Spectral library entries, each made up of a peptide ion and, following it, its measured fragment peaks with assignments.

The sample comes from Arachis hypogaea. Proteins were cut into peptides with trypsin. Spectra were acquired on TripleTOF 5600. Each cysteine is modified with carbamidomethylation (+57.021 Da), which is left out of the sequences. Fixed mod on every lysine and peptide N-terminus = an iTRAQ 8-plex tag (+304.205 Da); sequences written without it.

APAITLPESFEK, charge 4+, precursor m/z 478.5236
(376.248,100) (b1+) | (201.182,43) | (544.325,41) | (451.314,40) (y1+)
(544.346,33) (b3+) | (199.108,27) | (227.104,25) | (219.193,22)
(153.109,20) | (314.135,20) (internal PES) | (145.106,18) | (169.097,17)
(296.129,16) | (365.223,16) | (305.211,15) (intact tag) | (740.466,15) (b5-H2O+)
(203.185,14) | (143.102,14) | (580.360,12) (y2+) | (207.116,12)
(147.109,11) | (758.467,11) (b5+) | (221.195,10) | (304.233,10)
(562.341,10) (y2-H2O+) | (375.242,9) | (516.339,9) (a3+) | (362.230,8)
(141.095,8) | (110.071,8) | (404.277,8) | (136.074,8)
(141.104,8) | (871.554,8) (b6+) | (215.117,7) | (348.258,7) (a1+)
(103.054,7) | (159.091,7) | (187.142,7) | (814.439,7)
(740.438,6) | (175.119,6) | (657.425,6) (b4+) | (740.454,6)
(521.295,6) | (344.168,6) | (215.141,6) | (227.115,6)
(375.257,6) | (420.235,5) | (580.335,5) | (517.320,5)
(433.206,5) | (1022.537,5) (y6-H2O+) | (383.225,5) (internal PAIT) | (580.383,5)
(714.441,5) | (634.334,5) | (657.387,5) | (943.494,4) (y5+)
(814.472,4) (y4+) | (364.237,4) | (450.312,4) | (473.294,4) (b2+)
Confidence: almost certain

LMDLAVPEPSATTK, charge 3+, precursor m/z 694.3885
(848.493,100) (b5+) | (664.357,96) (b3+) | (451.303,66) | (908.509,57)
(219.191,53) | (653.419,47) (y3+) | (948.555,47) | (1134.600,46)
(418.298,45) (b1+) | (143.105,44) | (777.445,39) (b4+) | (201.176,38)
(201.187,38) | (617.390,36) | (323.211,35) | (908.544,34) (y6+)
(505.247,32) | (175.117,31) | (199.107,30) | (451.334,30)
(848.464,30) | (159.097,30) | (305.214,29) (intact tag) | (811.496,27) (y5+)
(947.559,27) (b6+) | (1134.640,27) | (1387.765,27) | (776.439,24)
(136.078,23) | (162.102,23) | (255.089,23) | (848.528,23)
(203.184,23) | (919.535,23) | (110.075,22) | (724.433,22)
(890.518,22) (y6-H2O+) | (376.251,20) | (221.195,19) | (445.216,19)
(820.491,19) (a5+) | (388.279,19) | (549.318,19) | (672.356,19)
(863.502,19) | (663.346,17) | (952.428,17) | (1123.677,16)
(524.299,16) | (529.290,16) | (796.448,16) | (1134.623,16) (y8+)
(1556.850,16) | (564.312,15) | (1463.789,15) | (596.337,15)
(620.361,15) | (658.323,15) | (1050.483,15) | (566.328,15)
(821.458,15) | (833.471,15) | (875.511,15) | (908.569,15)
Confidence: almost certain

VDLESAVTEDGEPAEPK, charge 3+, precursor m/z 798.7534
(548.369,100) (y2+) | (519.308,51) (b2+) | (451.317,42) (y1+) | (845.492,38)
(919.483,37) | (404.278,37) (b1+) | (201.185,37) | (169.097,33)
(761.434,33) (b4+) | (298.141,32) (internal EPA) | (141.103,32) | (845.522,31)
(830.442,28) | (1018.551,27) | (219.192,25) | (305.208,20)
(145.103,19) | (919.526,18) | (919.506,17) (b6+) | (830.467,17)
(632.395,17) (b3+) | (848.450,17) | (1018.585,17) (b7+) | (143.103,15)
(376.248,15) | (519.280,15) | (901.472,14) | (901.503,13) (b6-H2O+)
(549.388,12) | (848.469,12) (b5+) | (223.200,12) | (205.192,12)
(203.182,11) | (203.103,11) | (659.413,11) (y3-H2O+) | (845.461,11)
(845.496,11) (y5+) | (346.126,11) (internal TED) | (447.278,10) | (820.479,10)
(830.455,10) (b5-H2O+) | (830.483,10) | (748.444,10) (y4+) | (1018.601,10)
(147.107,9) | (227.080,9) | (901.525,9) | (785.418,9)
(659.374,9) | (776.424,9) | (889.495,9) | (201.121,8)
(549.357,8) | (110.070,8) | (231.097,8) | (677.398,8)
(451.246,8) | (547.365,8) | (761.458,8) | (604.394,7) (a3+)
(990.553,7) | (441.205,7) | (518.311,7) | (873.508,7)
Confidence: almost certain

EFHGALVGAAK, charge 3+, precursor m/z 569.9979
(423.721,100) (b5++) | (110.070,94) (imm(H)) | (775.404,88) (b4+) | (201.183,75)
(581.333,61) (b2+) | (650.412,45) (y4+) | (480.259,42) (b6++) | (451.316,42) (y1+)
(434.253,41) (b1+) | (718.369,40) (b3+) | (219.195,38) | (581.312,36)
(522.353,30) (y2+) | (650.434,30) | (203.189,29) | (434.268,29)
(508.332,25) | (345.700,25) | (650.385,23) | (959.549,23)
(323.216,22) | (145.102,21) | (143.101,20) | (749.505,20)
(522.374,19) | (305.207,19) | (623.362,19) | (749.480,18) (y5+)
(451.333,18) | (161.112,18) | (305.210,18) (intact tag) | (553.329,18) (a2+)
(219.183,17) | (141.093,17) | (359.702,17) | (317.203,17) (y4-NH3++)
(136.075,17) | (418.296,17) | (432.239,17) | (690.398,16) (a3+)
(752.374,15) | (195.087,15) (internal HG) | (138.039,15) | (349.234,15)
(221.192,14) | (558.306,14) (b8++) | (409.714,14) | (147.111,14)
(160.090,14) | (233.132,14) | (406.264,13) (a1+) | (203.180,12)
(479.773,12) | (719.392,12) | (319.192,12) | (638.393,12)
(862.560,12) (y6+) | (619.369,11) | (461.302,11) | (593.397,11) (y3+)
(466.279,11) | (466.241,11) | (590.382,11) | (635.422,11)
Confidence: almost certain